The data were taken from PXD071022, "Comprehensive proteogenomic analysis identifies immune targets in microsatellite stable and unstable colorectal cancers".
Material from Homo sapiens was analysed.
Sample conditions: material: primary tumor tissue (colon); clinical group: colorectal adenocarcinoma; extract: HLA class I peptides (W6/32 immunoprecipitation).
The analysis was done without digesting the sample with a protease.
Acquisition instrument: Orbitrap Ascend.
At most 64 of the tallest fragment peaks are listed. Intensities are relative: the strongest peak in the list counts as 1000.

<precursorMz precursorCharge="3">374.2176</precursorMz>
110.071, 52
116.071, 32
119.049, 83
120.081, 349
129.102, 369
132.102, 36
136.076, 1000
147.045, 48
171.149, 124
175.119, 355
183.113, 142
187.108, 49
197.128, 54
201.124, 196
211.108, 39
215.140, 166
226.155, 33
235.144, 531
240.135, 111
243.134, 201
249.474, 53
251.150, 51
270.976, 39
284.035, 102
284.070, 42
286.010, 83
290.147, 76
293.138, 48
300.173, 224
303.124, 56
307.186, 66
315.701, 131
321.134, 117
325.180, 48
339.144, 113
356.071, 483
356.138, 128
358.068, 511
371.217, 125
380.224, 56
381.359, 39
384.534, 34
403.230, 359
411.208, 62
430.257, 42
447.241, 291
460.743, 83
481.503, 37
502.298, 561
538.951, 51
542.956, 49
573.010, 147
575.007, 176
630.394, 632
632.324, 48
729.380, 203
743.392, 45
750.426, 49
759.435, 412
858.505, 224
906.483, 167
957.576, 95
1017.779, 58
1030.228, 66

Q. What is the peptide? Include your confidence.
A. YVVEKVLDR (prob. 99%)

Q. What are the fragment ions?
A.
m/z 136.076: immonium Y
m/z 175.119: y(1)
m/z 235.144: a(2)
m/z 290.147: y(2)
m/z 307.186: y(5)-NH3 2+
m/z 315.701: y(5) 2+
m/z 371.217: y(6)-H2O 2+
m/z 380.224: y(6) 2+
m/z 403.230: y(3)
m/z 502.298: y(4)
m/z 630.394: y(5)
m/z 759.435: y(6)
m/z 858.505: y(7)
m/z 957.576: y(8)

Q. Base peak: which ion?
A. You are looking at immonium Y at m/z 136.076, which corresponds to the immonium ion of tyrosine.

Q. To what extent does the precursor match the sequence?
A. The m/z calculates to 374.2169, so the error is +1.9 ppm.

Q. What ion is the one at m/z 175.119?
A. The identity of the m/z 175.119 peak is y(1): the last residue (R), charge 1+.

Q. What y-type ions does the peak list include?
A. y1, y2, y3, y4, y5, y6, y7 and y8.